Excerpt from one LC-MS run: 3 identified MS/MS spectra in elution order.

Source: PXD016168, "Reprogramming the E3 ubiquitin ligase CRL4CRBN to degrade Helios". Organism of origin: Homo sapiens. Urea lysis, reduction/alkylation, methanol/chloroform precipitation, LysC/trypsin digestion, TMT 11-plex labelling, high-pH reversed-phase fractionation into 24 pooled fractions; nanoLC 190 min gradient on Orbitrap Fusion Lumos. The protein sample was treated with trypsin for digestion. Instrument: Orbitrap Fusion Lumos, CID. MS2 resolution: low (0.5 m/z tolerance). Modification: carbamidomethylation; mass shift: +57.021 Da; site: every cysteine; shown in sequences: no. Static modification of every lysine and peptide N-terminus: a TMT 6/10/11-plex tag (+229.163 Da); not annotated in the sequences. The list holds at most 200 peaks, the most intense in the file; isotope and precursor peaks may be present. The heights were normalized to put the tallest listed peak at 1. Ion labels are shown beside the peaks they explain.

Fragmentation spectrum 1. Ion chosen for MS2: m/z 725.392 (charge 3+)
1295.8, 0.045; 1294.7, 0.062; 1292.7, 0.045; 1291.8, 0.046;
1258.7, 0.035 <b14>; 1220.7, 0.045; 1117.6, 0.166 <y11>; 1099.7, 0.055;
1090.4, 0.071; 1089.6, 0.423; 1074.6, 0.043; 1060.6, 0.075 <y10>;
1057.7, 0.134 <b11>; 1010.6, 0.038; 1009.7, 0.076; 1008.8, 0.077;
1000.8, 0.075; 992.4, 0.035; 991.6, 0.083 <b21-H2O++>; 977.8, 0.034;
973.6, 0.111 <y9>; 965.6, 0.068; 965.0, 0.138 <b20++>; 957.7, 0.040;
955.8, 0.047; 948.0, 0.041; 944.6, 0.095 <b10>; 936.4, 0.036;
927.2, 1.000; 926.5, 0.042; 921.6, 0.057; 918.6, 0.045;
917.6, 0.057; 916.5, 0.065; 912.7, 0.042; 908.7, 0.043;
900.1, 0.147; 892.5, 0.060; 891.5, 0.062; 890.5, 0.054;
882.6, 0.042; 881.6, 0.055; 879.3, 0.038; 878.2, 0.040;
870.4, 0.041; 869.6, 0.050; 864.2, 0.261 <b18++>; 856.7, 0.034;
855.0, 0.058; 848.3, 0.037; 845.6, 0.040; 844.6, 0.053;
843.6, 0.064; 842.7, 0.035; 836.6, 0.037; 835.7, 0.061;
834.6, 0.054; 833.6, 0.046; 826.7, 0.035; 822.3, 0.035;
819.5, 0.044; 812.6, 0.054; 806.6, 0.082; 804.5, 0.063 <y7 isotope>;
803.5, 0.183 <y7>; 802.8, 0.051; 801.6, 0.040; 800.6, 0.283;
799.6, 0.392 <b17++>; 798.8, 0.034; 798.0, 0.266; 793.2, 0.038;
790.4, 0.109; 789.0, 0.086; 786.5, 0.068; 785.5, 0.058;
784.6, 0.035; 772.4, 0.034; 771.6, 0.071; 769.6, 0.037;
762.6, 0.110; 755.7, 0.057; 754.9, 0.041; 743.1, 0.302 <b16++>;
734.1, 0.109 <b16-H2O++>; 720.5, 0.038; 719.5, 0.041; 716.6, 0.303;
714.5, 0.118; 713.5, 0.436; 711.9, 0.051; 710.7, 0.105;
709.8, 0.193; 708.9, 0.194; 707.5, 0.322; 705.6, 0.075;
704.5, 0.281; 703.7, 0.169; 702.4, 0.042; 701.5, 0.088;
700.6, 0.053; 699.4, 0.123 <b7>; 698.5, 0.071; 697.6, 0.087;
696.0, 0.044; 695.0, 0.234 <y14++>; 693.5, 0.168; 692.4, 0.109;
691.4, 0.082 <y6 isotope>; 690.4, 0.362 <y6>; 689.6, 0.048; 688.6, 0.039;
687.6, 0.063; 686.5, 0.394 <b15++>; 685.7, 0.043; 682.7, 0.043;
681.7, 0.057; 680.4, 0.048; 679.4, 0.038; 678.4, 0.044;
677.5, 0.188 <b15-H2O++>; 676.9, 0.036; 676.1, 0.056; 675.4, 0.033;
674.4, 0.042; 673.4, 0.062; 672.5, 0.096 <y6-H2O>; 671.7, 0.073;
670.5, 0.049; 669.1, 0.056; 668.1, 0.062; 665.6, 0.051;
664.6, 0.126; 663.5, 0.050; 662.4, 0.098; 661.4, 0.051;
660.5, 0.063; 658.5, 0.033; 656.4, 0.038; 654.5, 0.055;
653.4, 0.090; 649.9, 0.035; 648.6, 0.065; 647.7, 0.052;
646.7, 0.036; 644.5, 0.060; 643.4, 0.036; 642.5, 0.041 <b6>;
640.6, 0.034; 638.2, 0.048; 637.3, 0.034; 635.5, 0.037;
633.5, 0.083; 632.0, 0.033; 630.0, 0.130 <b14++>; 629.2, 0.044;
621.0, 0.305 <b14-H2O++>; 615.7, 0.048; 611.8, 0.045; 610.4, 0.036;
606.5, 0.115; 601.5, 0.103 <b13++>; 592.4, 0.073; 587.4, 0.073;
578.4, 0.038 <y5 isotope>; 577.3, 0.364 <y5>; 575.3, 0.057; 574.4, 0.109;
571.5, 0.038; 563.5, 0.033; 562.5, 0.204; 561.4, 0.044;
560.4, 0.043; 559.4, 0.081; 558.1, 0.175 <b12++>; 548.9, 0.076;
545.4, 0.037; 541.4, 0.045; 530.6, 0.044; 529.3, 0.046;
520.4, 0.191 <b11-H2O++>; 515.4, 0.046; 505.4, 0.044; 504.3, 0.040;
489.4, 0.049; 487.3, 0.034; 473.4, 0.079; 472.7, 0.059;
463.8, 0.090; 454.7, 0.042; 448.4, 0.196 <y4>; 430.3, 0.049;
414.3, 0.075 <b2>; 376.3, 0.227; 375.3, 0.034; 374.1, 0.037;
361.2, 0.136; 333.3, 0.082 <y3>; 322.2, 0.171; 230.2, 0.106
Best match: AIGGGGGSGTLGSGLLLEDSAR
Conf.: 99%
Runners-up: n/a
Theoretical neutral mass: 2173.1542 Da

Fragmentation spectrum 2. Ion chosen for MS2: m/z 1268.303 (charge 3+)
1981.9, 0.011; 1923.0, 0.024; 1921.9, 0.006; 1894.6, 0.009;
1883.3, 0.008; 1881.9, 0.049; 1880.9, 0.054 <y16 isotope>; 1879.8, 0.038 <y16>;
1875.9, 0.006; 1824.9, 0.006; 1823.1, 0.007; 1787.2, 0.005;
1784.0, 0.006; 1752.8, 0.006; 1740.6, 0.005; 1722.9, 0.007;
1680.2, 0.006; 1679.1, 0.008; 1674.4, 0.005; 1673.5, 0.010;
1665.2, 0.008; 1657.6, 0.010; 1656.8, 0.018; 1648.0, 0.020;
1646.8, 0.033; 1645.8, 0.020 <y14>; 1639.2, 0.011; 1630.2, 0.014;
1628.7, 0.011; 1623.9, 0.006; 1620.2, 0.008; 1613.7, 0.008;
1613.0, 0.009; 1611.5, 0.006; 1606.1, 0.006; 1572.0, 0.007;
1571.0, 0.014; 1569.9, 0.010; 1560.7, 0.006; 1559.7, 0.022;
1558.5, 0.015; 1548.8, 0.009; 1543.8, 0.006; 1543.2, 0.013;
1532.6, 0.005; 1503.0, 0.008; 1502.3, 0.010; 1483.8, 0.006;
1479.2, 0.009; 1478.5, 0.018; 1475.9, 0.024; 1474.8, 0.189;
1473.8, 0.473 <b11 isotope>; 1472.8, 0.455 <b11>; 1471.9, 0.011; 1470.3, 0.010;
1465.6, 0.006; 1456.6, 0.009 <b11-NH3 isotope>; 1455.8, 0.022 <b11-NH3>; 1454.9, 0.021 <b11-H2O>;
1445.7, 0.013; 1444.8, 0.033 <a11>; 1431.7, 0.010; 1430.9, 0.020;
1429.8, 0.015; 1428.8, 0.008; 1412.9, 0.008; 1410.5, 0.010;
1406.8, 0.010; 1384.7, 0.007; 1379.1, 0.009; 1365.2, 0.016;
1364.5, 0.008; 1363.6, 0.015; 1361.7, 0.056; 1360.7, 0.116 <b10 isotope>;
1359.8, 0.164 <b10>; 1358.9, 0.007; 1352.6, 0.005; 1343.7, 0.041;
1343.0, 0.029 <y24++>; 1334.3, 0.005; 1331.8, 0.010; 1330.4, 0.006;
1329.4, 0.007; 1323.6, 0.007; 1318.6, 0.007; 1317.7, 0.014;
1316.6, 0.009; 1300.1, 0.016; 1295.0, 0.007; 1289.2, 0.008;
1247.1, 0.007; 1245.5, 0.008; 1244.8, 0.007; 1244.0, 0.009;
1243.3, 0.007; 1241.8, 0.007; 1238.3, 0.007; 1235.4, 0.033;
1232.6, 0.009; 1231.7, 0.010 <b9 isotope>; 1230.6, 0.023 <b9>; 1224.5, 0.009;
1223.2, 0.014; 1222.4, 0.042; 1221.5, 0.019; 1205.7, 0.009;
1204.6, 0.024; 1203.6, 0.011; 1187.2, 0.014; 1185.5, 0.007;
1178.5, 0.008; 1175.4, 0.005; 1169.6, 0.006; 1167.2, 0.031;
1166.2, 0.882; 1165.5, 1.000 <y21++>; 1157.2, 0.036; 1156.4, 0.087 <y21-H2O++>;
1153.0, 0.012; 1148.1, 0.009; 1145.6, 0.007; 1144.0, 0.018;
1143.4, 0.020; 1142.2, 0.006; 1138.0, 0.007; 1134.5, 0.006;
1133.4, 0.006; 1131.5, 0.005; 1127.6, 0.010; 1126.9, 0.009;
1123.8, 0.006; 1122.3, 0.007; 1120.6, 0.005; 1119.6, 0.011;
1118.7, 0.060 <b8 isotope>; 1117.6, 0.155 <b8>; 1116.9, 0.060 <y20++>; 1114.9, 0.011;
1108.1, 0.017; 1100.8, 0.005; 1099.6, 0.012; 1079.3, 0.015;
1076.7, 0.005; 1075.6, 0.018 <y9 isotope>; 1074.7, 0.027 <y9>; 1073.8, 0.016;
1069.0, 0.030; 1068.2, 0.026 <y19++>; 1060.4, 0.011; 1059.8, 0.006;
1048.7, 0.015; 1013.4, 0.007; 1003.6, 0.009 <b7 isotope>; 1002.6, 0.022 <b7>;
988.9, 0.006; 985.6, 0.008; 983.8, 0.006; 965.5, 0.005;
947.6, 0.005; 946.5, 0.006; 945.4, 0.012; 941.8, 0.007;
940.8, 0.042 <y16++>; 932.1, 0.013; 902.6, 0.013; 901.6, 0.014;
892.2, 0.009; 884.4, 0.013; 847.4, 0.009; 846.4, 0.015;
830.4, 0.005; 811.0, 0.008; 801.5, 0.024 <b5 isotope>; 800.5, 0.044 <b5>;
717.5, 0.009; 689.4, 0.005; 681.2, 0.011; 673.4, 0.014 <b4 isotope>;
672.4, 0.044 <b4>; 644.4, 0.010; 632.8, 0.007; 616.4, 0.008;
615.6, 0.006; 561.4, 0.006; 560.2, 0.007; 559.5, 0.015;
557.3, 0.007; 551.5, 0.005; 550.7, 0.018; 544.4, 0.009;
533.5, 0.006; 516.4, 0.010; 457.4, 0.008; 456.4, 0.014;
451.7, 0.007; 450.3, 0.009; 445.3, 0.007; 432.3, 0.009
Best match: TNVQQTTDLEIPPPGTPHSELLEEVECTPSPR with an M+2 precursor
Conf.: 98%
Runners-up: n/a
Theoretical neutral mass: 3799.8777 Da

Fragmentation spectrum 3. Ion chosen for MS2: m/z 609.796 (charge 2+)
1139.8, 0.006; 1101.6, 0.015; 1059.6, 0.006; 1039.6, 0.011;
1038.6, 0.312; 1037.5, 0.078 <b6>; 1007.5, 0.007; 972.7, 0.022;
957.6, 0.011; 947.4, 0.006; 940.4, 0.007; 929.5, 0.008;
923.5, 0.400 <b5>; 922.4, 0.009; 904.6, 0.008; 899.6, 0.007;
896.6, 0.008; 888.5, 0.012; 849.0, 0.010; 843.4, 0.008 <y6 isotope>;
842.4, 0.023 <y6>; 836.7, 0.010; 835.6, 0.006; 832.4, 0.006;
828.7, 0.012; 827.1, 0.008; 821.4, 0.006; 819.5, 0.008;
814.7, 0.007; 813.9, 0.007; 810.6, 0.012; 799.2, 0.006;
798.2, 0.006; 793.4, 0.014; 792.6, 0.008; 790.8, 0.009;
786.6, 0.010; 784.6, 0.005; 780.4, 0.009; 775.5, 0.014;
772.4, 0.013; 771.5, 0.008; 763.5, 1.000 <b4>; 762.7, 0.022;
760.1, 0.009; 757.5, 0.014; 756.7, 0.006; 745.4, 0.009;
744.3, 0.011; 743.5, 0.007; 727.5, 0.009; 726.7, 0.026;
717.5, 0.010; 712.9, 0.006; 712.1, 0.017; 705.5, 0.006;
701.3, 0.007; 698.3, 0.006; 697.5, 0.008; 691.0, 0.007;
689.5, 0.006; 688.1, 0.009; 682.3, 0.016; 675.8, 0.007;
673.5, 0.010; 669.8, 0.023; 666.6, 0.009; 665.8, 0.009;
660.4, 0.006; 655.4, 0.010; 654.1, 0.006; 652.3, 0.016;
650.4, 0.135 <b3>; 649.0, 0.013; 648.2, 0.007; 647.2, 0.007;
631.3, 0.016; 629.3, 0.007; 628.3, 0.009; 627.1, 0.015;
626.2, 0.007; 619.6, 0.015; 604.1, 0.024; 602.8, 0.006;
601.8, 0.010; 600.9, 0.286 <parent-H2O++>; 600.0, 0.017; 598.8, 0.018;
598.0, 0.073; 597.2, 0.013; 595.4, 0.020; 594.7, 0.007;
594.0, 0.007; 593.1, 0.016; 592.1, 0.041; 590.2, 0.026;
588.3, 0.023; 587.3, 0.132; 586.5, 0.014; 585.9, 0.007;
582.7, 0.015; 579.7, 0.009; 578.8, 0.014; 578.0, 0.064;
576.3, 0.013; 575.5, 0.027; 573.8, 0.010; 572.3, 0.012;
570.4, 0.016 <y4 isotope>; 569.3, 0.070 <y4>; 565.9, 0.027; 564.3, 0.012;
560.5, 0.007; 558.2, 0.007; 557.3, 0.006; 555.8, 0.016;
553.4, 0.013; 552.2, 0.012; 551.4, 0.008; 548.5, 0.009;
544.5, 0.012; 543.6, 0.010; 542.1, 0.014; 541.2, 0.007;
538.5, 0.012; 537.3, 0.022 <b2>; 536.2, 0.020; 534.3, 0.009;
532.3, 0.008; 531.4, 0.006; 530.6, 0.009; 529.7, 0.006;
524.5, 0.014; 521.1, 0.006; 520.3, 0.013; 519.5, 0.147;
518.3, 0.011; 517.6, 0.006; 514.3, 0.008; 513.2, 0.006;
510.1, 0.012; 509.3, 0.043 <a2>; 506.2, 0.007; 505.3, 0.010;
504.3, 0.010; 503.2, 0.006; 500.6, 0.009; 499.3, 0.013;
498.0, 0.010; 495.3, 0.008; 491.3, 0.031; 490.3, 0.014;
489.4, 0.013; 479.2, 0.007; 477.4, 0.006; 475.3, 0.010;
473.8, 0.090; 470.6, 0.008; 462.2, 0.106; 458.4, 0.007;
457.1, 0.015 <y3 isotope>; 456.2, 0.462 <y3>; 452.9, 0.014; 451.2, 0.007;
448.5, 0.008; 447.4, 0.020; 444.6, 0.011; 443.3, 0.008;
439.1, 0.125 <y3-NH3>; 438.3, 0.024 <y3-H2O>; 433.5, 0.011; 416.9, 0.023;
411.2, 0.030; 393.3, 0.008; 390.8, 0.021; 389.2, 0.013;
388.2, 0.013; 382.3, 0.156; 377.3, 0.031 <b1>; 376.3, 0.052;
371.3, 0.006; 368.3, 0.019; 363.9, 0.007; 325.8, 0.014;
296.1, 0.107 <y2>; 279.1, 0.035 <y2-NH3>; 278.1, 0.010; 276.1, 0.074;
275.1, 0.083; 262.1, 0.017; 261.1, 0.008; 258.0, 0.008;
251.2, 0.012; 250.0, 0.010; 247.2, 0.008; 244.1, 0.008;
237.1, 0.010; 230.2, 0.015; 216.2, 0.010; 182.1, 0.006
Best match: FCLICNY
Conf.: 99%
Runners-up: n/a
Theoretical neutral mass: 1217.5776 Da